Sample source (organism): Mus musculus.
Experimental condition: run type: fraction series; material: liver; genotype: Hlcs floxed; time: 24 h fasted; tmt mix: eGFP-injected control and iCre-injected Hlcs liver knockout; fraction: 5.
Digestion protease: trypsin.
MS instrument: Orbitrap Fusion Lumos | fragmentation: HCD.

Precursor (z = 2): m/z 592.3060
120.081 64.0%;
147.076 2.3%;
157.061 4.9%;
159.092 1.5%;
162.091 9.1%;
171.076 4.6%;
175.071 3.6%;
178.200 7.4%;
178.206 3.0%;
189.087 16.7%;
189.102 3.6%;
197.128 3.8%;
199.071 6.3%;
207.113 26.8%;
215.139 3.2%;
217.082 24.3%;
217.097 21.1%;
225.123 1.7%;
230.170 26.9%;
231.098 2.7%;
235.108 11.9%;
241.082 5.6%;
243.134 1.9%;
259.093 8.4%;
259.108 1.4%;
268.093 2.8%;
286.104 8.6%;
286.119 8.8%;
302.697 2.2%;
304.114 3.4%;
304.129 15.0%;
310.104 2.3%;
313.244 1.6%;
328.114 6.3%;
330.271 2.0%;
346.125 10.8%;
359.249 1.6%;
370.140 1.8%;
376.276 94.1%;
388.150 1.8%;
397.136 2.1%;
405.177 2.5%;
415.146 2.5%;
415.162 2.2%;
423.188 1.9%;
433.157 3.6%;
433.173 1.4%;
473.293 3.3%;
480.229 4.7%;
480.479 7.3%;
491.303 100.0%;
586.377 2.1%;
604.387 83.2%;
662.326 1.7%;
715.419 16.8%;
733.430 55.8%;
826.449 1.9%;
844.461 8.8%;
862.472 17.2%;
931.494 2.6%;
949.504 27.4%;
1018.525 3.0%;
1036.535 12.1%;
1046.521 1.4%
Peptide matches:
1) FSSEELDK(tmt) (99%)
Theoretical neutral mass: 1182.5971 Da
Backbone bonds with an ion: 7 of 7
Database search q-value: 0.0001
Protein match: Alpha-2-macroglobulin receptor-associated protein (Lrpap1, P55302)
Location: 167-174
Measured neutral mass: 1182.597 Da
Order taken from the database: none
Peak assignments: 120.081 = imm. F; 147.076 = internal-SS-28; 157.061 = internal-SS-18; 175.071 = internal-SS; 189.087 = internal-SE-28; 199.071 = internal-SE-18; 207.113 = a2; 215.139 = internal-EL-28; 217.082 = internal-SE; 217.097 = b2-18; 225.123 = internal-EL-18; 230.170 = cleaved tag; 231.098 = internal-EE-28; 235.108 = b2; 241.082 = internal-EE-18; 243.134 = internal-EL; 259.093 = internal-EE; 286.104 = internal-SSE-18; 304.114 = internal-SSE; 304.129 = b3-18; 328.114 = internal-SEE-18; 346.125 = internal-SEE; 359.249 = y1-17; 376.276 = y1; 433.157 = internal-SSEE; 433.173 = b4-18; 473.293 = y2-18; 491.303 = y2; 586.377 = y3-18; 604.387 = y3; 715.419 = y4-18; 733.430 = y4; 844.461 = y5-18; 862.472 = y5; 931.494 = y6-18; 949.504 = y6; 1018.525 = y7-18; 1036.535 = y7